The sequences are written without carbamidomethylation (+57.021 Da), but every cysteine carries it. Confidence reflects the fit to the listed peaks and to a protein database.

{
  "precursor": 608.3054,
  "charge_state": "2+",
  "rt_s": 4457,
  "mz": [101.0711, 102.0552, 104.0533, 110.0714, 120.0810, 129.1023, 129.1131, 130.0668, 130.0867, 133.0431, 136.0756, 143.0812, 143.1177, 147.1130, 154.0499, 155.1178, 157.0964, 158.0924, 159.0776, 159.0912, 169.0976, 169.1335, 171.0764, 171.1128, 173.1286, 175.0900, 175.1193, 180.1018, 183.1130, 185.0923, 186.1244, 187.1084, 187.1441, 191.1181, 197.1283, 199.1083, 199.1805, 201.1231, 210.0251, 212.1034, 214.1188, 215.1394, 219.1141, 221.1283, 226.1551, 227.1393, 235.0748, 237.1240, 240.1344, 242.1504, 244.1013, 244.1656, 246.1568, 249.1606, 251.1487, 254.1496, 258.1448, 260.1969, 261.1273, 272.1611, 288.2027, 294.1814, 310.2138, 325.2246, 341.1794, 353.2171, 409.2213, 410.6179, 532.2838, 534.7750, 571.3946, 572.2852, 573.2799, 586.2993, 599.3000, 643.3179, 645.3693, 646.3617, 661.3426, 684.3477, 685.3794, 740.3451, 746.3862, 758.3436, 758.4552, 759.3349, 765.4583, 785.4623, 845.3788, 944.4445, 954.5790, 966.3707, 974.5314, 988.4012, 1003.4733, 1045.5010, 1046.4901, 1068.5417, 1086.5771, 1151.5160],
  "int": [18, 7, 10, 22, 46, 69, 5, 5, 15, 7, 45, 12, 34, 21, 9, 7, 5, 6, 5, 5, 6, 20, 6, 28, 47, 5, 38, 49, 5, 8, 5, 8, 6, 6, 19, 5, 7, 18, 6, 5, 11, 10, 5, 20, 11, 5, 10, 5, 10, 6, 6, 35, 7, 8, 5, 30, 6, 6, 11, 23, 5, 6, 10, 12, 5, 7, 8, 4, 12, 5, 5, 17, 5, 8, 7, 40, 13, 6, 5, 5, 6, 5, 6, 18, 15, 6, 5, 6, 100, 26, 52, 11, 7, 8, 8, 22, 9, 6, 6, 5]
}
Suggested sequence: GLTVSDAYYAR 99%
Mods: none; Elemental formula: C54H82N14O18; Calculated mass: 1214.5932 Da; Backbone bonds with an ion: 9 of 10; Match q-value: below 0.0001; From protein: Myosin ID (DPMN_061933, A0A9D4HHM2); Stretches of unproven order: G1-L2
Interpreted peaks: 129.1131 (imm(R)) | 136.0756 (imm(Y)) | 143.1177 (a2+) | 158.0924 (y1-NH3+) | 171.1128 (b2+) | 175.1193 (y1+) | 244.1656 (a3+) | 246.1568 (y2+) | 254.1496 (b3-H2O+) | 272.1611 (b3+) | 353.2171 (b4-H2O+) | 409.2213 (y3+) | 572.2852 (y4+) | 573.2799 (b6+) | 599.3000 (parent-H2O++) | 643.3179 (y5+) | 740.3451 (y6-H2O+) | 758.3436 (y6+) | 845.3788 (y7+) | 944.4445 (y8+) | 1045.5010 (y9+)

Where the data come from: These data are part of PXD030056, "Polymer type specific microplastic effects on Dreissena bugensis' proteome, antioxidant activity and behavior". Organism: Dreissena rostriformis bugensis. Experimental condition: material: digestive gland. Digestion enzyme: trypsin. The instrument was Q Exactive HF-X.